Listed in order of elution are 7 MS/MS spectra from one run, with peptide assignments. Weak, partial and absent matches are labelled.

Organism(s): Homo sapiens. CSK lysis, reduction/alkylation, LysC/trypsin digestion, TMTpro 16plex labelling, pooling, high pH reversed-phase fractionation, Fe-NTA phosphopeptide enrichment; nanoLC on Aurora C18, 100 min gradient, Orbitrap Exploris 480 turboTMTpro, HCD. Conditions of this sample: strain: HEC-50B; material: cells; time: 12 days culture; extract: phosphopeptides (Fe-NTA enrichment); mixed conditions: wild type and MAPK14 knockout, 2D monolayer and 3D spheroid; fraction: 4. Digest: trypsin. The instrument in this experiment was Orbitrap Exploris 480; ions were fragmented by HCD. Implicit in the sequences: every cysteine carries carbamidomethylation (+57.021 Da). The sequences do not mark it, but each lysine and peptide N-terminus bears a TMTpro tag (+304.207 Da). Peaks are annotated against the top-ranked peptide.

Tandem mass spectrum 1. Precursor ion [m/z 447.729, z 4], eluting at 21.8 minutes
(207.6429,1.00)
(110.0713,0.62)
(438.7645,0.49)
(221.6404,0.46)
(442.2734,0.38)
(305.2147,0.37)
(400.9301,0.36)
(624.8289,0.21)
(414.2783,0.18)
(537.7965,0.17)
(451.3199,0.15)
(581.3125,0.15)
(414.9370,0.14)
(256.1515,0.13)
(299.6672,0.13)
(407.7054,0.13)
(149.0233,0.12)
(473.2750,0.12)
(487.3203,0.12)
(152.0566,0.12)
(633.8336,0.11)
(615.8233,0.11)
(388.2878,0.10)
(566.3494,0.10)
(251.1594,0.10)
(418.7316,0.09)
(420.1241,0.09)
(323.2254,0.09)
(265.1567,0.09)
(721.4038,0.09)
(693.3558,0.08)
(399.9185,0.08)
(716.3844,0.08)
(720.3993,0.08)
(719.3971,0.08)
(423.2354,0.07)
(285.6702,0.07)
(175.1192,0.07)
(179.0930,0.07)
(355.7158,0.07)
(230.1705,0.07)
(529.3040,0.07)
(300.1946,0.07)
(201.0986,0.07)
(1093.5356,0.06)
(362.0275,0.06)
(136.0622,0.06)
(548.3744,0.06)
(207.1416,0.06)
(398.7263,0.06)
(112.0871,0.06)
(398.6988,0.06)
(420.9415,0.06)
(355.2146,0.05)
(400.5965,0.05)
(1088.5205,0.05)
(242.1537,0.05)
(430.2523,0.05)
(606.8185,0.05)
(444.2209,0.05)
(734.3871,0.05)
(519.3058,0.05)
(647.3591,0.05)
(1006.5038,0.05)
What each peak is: {"y1 +K": 451.3199, "y2 +D": 566.3494, "y5²⁺ +PGR": 438.7645, "b1 +H": 442.2734, "b1²⁺": 221.6404, "b2 +S": 529.3040, "b2²⁺": 265.1567, "y5-NH3²⁺": 430.2523, "y6-H3PO4²⁺": 473.2750, "y7-H3PO4²⁺": 537.7965, "y8-H3PO4²⁺": 581.3125, "y9-H3PO4²⁺": 624.8289, "b2-H2O²⁺": 256.1515, "b3-H2O²⁺": 299.6672, "b5-H3PO4²⁺": 407.7054, "a1": 414.2783, "precursor-H3PO4⁴⁺": 423.2354, "imm. H": 110.0713, "imm. R-NH3": 112.0871, "whole tag": 305.2147}
Candidates:
1. HSSES(ph)PGRDK, fairly confident
2. HSS(ph)ESPGRDK, doubtful
The peaks do not settle the modification site.
Organism: Homo sapiens
Measured neutral mass: 1786.887 Da

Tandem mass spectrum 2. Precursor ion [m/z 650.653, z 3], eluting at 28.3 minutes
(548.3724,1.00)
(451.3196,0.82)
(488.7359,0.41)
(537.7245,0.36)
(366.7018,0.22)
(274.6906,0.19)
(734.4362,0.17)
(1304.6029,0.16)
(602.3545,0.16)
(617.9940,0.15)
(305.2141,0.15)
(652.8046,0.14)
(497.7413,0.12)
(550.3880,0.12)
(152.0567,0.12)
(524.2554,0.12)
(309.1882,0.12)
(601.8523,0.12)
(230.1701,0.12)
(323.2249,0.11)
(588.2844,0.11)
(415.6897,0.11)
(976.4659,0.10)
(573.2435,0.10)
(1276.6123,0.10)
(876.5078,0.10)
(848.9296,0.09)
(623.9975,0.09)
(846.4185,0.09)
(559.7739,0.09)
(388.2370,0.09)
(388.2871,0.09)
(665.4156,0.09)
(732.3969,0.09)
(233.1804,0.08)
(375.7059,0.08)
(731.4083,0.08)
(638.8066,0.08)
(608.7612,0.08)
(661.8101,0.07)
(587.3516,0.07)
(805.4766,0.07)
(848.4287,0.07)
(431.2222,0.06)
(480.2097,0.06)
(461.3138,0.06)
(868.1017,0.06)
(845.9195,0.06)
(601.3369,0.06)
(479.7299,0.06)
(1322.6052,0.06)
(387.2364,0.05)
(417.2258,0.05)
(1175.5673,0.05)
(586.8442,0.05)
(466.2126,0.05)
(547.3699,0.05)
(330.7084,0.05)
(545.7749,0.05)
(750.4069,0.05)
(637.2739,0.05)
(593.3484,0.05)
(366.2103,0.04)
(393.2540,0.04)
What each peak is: {"y1 +K": 451.3196, "y2 +P": 548.3724, "y2²⁺": 274.6906, "y4 +GE": 734.4362, "y5 +A": 805.4766, "y6 +A": 876.5078, "b1 +R": 461.3138, "b4²⁺ +SS(ph)D": 415.6897, "b5²⁺ +E": 480.2097, "b6²⁺ +D": 537.7245, "b7²⁺ +A": 573.2435, "b8²⁺ +A": 608.7612, "b9²⁺ +G": 637.2739, "b3-H3PO4²⁺": 309.1882, "b4-H3PO4": 732.3969, "b4-H3PO4²⁺": 366.7018, "b5-H3PO4²⁺": 431.2222, "b6-H3PO4": 976.4659, "b6-H3PO4²⁺": 488.7359, "b7-H3PO4²⁺": 524.2554, "b8-H3PO4²⁺": 559.7739, "b9-H3PO4": 1175.5673, "b9-H3PO4²⁺": 588.2844, "b10-H3PO4": 1304.6029, "b10-H3PO4²⁺": 652.8046, "precursor-H3PO4³⁺": 617.9940, "whole tag": 305.2141}
Candidates:
1. RSS(ph)DEDAAGEPK, tentative
2. RS(ph)SDEDAAGEPK, tentative
The peaks do not settle the modification site.
Organism: Homo sapiens
Measured neutral mass: 1948.937 Da

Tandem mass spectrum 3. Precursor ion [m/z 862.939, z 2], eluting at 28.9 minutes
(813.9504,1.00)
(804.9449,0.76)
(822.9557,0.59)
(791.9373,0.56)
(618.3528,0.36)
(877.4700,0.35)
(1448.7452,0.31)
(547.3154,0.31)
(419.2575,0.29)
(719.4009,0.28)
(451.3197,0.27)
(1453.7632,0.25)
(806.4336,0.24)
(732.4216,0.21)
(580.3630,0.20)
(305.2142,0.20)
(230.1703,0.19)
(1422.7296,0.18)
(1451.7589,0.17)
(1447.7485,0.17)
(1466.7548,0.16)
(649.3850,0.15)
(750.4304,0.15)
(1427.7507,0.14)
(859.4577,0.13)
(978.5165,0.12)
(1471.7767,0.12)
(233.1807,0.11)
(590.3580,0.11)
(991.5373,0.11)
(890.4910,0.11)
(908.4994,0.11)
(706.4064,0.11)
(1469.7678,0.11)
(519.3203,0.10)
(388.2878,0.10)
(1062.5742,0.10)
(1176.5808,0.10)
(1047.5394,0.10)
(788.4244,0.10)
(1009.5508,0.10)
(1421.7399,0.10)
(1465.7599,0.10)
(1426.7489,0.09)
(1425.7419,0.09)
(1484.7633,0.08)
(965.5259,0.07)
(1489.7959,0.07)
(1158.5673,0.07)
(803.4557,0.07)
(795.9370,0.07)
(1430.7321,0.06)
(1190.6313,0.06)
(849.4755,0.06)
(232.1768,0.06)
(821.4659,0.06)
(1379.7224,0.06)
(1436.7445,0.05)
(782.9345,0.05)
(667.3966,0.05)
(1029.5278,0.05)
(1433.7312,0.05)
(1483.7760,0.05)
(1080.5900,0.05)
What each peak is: {"y1 +K": 451.3197, "y2 +E": 580.3630, "b1 +N": 419.2575, "b2 +Q": 547.3154, "b3 +A": 618.3528, "b4 +T": 719.4009, "b5 +S": 806.4336, "b6 +A": 877.4700, "b7 +T": 978.5165, "y3-H3PO4": 649.3850, "y4-H3PO4": 750.4304, "y5-H3PO4": 821.4659, "y6-H3PO4": 908.4994, "y7-H3PO4": 1009.5508, "y8-H3PO4": 1080.5900, "b5-H2O": 788.4244, "b6-H2O": 859.4577, "b8-H3PO4": 1047.5394, "b9-H3PO4": 1176.5808, "a2": 519.3203, "a3": 590.3580, "a6": 849.4755, "precursor-H3PO4²⁺": 813.9504, "whole tag": 305.2142}
Candidates:
1. NQATSATS(ph)EK, confident
Organism: Homo sapiens
Measured neutral mass: 1723.863 Da

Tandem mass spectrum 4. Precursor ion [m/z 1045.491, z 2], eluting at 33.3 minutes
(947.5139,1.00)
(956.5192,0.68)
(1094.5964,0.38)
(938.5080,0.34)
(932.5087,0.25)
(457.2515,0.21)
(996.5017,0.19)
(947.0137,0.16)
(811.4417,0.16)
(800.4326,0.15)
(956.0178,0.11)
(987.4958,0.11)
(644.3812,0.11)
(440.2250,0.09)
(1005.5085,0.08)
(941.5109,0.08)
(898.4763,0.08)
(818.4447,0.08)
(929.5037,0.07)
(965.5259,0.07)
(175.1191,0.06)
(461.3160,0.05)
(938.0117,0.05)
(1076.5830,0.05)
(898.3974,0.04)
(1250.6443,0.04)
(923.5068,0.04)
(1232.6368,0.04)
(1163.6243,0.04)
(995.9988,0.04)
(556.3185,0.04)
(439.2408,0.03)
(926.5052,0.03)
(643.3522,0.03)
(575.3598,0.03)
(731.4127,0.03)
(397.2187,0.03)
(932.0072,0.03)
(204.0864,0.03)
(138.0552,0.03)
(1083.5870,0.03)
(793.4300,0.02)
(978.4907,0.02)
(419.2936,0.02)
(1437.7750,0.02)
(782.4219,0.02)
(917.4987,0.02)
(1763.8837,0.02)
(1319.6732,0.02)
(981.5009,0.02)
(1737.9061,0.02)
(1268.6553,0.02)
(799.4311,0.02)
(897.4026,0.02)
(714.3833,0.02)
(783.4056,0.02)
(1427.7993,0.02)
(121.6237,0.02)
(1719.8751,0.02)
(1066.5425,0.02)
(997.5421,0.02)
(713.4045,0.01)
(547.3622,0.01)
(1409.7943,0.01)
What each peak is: {"y1 +R": 175.1191, "y4 +PGQ": 457.2515, "y5 +V": 556.3185, "y6 +S": 643.3522, "y7 +A": 714.3833, "y8 +P": 811.4417, "y9 +S": 898.4763, "y10 +V": 997.5421, "y11 +P": 1094.5964, "b1 +R": 461.3160, "b2 +N": 575.3598, "y4-H2O": 439.2408, "y4-NH3": 440.2250, "y8-H2O": 793.4300, "y8-H2O²⁺": 397.2187, "y11-H2O": 1076.5830, "y12-H3PO4": 1163.6243, "y13-H3PO4": 1250.6443, "b3-H3PO4": 644.3812, "b4-H3PO4": 731.4127, "a2": 547.3622, "precursor-H3PO4²⁺": 996.5017}
Candidates:
1. RNS(ph)SS(ph)PVSPASVPGQR, fairly confident
Organism: Homo sapiens
Measured neutral mass: 2088.967 Da

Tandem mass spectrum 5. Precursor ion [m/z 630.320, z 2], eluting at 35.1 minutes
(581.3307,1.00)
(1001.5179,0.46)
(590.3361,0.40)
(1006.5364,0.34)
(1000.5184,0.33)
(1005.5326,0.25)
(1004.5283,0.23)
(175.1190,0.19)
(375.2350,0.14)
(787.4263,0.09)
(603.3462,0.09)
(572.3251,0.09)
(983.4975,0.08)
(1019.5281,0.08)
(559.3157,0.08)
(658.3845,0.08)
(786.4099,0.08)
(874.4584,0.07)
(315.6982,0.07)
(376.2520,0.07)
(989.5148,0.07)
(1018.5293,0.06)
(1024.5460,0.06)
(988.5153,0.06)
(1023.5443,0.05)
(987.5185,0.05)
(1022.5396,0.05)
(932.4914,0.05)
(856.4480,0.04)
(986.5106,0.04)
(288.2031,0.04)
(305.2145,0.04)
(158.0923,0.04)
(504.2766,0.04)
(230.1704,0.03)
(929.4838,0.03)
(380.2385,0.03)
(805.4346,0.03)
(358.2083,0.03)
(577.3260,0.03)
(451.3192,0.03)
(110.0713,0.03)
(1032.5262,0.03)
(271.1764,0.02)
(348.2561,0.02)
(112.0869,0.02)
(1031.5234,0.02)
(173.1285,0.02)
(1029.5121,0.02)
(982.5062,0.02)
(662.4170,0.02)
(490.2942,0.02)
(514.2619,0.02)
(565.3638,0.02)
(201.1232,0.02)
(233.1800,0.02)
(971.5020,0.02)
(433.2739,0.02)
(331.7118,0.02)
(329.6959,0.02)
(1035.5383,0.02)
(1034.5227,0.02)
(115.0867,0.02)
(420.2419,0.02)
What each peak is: {"y1 +R": 175.1190, "y2 +L": 288.2031, "y3 +S": 375.2350, "y4 +E": 504.2766, "y5 +V": 603.3462, "b1 +A": 376.2520, "b2 +G": 433.2739, "b3 +G": 490.2942, "y1-NH3": 158.0923, "y2-NH3": 271.1764, "y3-NH3": 358.2083, "y8-H3PO4": 786.4099, "b4-H3PO4": 559.3157, "b5-H3PO4": 658.3845, "b6-H3PO4": 787.4263, "b7-H3PO4": 874.4584, "a1": 348.2561, "precursor-H3PO4²⁺": 581.3307, "imm. R-NH3": 112.0869, "whole tag": 305.2145}
Candidates:
1. AGGS(ph)VESLR, confident
Organism: Homo sapiens
Measured neutral mass: 1258.625 Da

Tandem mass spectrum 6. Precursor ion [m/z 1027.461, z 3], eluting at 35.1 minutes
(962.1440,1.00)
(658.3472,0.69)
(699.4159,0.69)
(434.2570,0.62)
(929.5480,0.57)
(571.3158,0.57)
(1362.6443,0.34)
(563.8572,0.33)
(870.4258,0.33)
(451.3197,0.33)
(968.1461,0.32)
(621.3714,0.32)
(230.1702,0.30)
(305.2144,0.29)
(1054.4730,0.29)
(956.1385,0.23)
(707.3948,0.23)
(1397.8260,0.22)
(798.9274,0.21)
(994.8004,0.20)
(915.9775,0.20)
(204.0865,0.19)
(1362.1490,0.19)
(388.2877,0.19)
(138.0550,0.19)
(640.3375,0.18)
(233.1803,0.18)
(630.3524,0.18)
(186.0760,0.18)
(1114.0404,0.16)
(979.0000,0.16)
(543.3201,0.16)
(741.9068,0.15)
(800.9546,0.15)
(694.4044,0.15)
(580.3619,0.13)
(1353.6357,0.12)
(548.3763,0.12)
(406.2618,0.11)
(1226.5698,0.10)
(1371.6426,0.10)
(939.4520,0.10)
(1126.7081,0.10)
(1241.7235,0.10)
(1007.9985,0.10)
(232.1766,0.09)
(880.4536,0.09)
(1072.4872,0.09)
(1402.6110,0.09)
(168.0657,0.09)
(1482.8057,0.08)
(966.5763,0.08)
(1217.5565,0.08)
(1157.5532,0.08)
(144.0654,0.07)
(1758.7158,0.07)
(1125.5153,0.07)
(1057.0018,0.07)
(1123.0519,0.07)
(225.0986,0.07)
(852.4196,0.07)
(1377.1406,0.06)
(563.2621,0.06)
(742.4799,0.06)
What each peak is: {"y1 +K": 451.3197, "y2 +E": 580.3619, "y3 +N": 694.4044, "y4 +K": 1126.7081, "y4²⁺": 563.8572, "y5 +D": 1241.7235, "y5²⁺": 621.3714, "y7²⁺ +GD": 707.3948, "b1 +E": 434.2570, "b2 +H": 571.3158, "b3 +S": 658.3472, "b5 +PD": 870.4258, "y8-H3PO4": 1482.8057, "y8-H3PO4²⁺": 741.9068, "y9-H3PO4²⁺": 798.9274, "y10-H3PO4²⁺": 880.4536, "y11-H3PO4²⁺": 915.9775, "b3-H2O": 640.3375, "b5-H2O": 852.4196, "b6-H3PO4": 939.4520, "b7-H3PO4": 1054.4730, "b8-H3PO4": 1125.5153, "b8-H3PO4²⁺": 563.2621, "b10-H3PO4": 1402.6110, "a1": 406.2618, "a2": 543.3201, "a3": 630.3524, "precursor-H3PO4³⁺": 994.8004, "internal HS": 225.0986, "whole tag": 305.2144}
Candidates:
1. EHSPDS(ph)DAYNS(ph)GDDKNEK, confident
Organism: Homo sapiens
Measured neutral mass: 3079.361 Da

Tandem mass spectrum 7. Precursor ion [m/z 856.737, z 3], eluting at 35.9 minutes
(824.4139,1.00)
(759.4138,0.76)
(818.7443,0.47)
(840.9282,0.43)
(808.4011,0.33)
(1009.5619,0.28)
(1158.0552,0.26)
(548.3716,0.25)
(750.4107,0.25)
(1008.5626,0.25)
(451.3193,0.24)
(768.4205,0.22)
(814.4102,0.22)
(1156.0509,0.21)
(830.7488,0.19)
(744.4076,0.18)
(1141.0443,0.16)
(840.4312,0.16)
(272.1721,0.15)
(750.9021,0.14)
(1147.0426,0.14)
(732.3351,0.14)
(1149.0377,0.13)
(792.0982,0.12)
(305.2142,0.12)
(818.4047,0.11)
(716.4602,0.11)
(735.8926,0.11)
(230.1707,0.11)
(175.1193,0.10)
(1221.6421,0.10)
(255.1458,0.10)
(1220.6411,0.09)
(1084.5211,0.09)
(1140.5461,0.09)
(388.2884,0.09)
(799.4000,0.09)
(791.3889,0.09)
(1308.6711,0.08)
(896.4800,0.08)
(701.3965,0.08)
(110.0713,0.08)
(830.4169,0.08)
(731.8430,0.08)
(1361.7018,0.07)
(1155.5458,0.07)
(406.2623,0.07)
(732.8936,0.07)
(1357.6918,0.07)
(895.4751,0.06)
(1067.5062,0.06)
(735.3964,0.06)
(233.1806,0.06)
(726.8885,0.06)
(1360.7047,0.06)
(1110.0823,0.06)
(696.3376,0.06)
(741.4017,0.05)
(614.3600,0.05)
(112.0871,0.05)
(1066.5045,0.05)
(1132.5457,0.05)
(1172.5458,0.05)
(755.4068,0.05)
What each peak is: {"y1 +R": 175.1193, "y2 +P": 272.1721, "y5 +TQI": 614.3600, "y6 +S": 701.3965, "y8 +GH": 895.4751, "y9 +L": 1008.5626, "y11 +PD": 1220.6411, "y15²⁺": 840.4312, "b1 +T": 406.2623, "y2-NH3": 255.1458, "b5-H3PO4": 791.3889, "b11-H3PO4²⁺": 731.8430, "imm. H": 110.0713, "imm. R-NH3": 112.0871, "whole tag": 305.2142, "y9 isotope": 1009.5619, "y11 isotope": 1221.6421}
Candidates:
1. TNS(ph)SDSERSPDLGHSTQIPR, tentative
2. TNSS(ph)DSERSPDLGHSTQIPR, tentative
The peaks do not settle the modification site.
Organism: Homo sapiens
Measured neutral mass: 2567.189 Da